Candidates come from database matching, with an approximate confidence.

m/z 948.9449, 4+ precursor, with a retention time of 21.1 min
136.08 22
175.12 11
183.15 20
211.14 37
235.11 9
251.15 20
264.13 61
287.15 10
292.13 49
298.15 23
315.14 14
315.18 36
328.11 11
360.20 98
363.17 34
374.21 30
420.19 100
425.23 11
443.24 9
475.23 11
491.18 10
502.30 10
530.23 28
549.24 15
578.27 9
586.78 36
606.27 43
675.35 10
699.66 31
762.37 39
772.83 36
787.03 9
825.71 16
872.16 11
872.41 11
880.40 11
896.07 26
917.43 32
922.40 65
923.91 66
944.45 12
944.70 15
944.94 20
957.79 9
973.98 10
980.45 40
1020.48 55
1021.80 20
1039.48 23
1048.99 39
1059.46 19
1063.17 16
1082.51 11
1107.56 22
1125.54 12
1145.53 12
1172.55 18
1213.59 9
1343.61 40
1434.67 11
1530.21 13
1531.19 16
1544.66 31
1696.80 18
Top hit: (+57.02)-AYQWKPLYPDDYVHISSKPC(+57.02)DLHC(+57.02)STVDGQR (confidence 70%)
Matched peaks:
b3+	420.19
y3+	360.20
y16++	923.91
y8+	922.40
a2+	264.13
y26+++	1020.48
b2+	292.13
b4+	606.27
y23++	1343.61
y17++	980.45
y7+	762.37
y18++	1048.99
internal-PL	211.14
y13++	772.83
internal-WK	315.18
y10++	586.78
b14++	917.43
y13+	1544.66
y18+++	699.66
internal-PLY	374.21
y9++	530.23
y23+++	896.07
immonium Y	136.08
b8+	1107.56
internal-PL-CO	183.15
precursor-H2O++++ 2nd isotope	944.94
internal-HI	251.15
y9+	1059.46
y10+	1172.55
b13+	1696.80
y27+++	1063.17
precursor-H2O++++ isotope	944.70
internal-QW	315.14
y26++	1530.21
precursor-H2O++++	944.45
y1+	175.12
y15++	880.40
b11+	1434.67
internal-PDD	328.11
y4+	475.23
internal-YPDD	491.18
internal-KPLY	502.30
internal-QW-CO	287.15
b15++	973.98
internal-QWK	443.24
y10-NH3++	578.27
b23+++	957.79
y20+++	787.03

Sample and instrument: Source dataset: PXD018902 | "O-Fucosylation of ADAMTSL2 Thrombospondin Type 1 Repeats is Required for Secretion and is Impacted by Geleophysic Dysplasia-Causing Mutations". Sample: Mus musculus. The study maps glycan modifications on the thrombospondin type 1 repeats of ADAMTSL2, including O-fucosylation, glucose-fucose elongation, C-mannosylation and N-glycosylation. Recombinant mouse ADAMTSL2 (wild type or the geleophysic dysplasia mutant S641L) was expressed in HEK293T cells, purified and digested with trypsin or chymotrypsin for glycopeptide mass spectrometry. Sample conditions: strain: HEK293T (expression host); material: purified recombinant ADAMTSL2-Myc-6xHis protein. The digest was prepared with trypsin. MS instrument: Q Exactive | fragmentation: HCD.